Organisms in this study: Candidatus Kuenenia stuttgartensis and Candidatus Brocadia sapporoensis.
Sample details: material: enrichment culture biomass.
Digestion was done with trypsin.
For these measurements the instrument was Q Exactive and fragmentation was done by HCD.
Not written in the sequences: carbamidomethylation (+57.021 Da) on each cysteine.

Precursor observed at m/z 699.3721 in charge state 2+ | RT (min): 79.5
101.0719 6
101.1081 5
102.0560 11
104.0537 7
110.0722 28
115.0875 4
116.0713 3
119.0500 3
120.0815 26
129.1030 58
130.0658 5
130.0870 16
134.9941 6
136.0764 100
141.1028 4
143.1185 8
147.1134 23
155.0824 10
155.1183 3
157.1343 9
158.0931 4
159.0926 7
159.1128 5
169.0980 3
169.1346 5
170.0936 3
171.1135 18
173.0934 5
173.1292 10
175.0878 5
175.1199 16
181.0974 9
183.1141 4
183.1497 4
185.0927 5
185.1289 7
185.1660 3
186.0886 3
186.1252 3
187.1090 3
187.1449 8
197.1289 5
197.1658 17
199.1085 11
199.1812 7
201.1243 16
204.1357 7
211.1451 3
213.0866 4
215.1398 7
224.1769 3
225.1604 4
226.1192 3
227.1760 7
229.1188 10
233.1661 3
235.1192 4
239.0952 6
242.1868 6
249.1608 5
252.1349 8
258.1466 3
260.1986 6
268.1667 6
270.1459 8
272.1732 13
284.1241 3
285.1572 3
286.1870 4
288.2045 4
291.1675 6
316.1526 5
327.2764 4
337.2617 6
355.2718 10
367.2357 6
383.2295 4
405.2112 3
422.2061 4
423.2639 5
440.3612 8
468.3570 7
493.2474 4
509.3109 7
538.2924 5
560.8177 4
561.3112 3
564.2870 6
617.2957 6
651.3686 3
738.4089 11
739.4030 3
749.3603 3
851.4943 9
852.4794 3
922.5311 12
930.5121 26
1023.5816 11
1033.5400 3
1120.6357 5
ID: GGYPTALSLDYIK
Confidence in the match: 99%
Cleavages seen: 10 of 12 | Taxon: Kuenenia stuttgartiensis | Precursor neutral mass: 1396.730 Da | Order not fixed by the main ion series: G1-Y3
Fragment matches:
* 147.1134 = y1
* 260.1986 = y2
* 423.2639 = y3
* 538.2924 = y4
* 651.3686 = y5
* 738.4089 = y6
* 851.4943 = y7
* 922.5311 = y8
* 1023.5816 = y9
* 1120.6357 = y10
* 560.8177 = y10 2+
* 129.1030 = y1-H2O
* 130.0870 = y1-NH3
* 252.1349 = int. PTA-H2O
* 270.1459 = int. PTA
* 316.1526 = int. SLD
* 383.2295 = int. PTAL
* 101.1081 = immonium K
* 136.0764 = immonium Y
Likely interfering peptide: KLIIPGLVAAMSGK (2+), giving y2 204.1357, b2 242.1868, y3 291.1675, b3 355.2718, b4 468.3570, y5 493.2474, y6 564.2870, y10 930.5121